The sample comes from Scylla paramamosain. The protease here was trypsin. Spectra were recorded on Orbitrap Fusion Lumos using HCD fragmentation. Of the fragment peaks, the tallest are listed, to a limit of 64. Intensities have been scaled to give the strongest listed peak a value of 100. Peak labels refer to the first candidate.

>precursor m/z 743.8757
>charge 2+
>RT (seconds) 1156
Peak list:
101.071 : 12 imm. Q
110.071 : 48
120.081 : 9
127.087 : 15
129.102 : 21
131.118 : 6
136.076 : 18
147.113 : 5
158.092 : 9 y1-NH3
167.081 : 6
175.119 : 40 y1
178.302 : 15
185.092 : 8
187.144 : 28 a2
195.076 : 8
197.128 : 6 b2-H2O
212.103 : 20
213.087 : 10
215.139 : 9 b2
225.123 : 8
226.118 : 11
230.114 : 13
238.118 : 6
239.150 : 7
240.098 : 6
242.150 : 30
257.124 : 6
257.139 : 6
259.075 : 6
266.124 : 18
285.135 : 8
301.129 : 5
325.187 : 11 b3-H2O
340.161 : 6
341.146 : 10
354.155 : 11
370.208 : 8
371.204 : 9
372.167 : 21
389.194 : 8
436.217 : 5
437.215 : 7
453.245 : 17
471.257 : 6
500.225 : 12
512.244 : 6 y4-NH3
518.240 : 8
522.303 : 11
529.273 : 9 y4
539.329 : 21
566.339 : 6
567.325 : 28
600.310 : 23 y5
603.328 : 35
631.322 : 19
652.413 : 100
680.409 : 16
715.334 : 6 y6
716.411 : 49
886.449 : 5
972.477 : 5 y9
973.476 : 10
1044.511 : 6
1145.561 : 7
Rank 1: TIQTASGIDAPQER (strong)
Modifications: none
Elemental formula: C61H103N19O24
Theoretical neutral mass: 1485.7423 Da
Precursor mass error: -3.7 ppm
Protein match: 6-phosphofructo-2-kinase domain-containing protein (O3P69_005362, A0AAW0UBQ6)